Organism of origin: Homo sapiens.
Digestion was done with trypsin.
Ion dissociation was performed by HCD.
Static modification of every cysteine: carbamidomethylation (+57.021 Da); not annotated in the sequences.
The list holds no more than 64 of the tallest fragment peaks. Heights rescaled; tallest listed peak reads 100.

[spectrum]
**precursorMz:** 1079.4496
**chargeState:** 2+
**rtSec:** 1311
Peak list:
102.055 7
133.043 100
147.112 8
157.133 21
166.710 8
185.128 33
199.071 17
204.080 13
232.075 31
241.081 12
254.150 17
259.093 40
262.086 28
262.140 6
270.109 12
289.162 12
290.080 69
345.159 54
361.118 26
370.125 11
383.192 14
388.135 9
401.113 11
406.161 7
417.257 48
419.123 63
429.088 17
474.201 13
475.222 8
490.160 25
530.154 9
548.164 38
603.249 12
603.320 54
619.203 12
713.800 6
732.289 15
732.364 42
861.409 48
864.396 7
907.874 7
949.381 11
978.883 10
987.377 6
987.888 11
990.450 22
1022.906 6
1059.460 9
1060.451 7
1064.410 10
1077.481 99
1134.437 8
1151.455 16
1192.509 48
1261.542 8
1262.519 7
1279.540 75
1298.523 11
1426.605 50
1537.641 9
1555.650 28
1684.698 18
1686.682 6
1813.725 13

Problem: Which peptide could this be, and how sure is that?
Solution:
  IACEEEFSDSEEEGEGGRK, probability 0.99

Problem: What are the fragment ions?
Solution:
* 147.112 = y1
* 417.257 = y4
* 603.320 = y6
* 732.364 = y7
* 861.409 = y8
* 990.450 = y9
* 1077.481 = y10
* 1192.509 = y11
* 1279.540 = y12
* 1426.605 = y13
* 1555.650 = y14
* 1684.698 = y15
* 1813.725 = y16
* 1022.906 = y18^2
* 185.128 = b2
* 345.159 = b3
* 474.201 = b4
* 603.249 = b5
* 732.289 = b6
* 1059.460 = y10-18
* 1060.451 = y10-17
* 1262.519 = y12-17
* 1537.641 = y14-18
* 978.883 = y17-17^2
* 157.133 = a2
* 204.080 = int AC-28
* 232.075 = int AC
* 241.081 = int EE-18
* 259.093 = int EE
* 262.086 = int CE-28
* 290.080 = int CE
* 361.118 = int ACE
* 370.125 = int EEE-18
* 388.135 = int EEE
* 401.113 = int CEE-18
* 406.161 = int EEF
* 419.123 = int CEE
* 490.160 = int ACEE
* 548.164 = int CEEE
* 102.055 = immonium E
* 133.043 = immonium C(cam)

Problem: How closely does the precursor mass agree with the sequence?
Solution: Compared with the calculated m/z (1079.4475), the error amounts to +2.0 ppm.

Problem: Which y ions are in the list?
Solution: y1, y4, y6, y7, y8, y9, y10, y11, y12, y13, y14, y15, y16 and y18.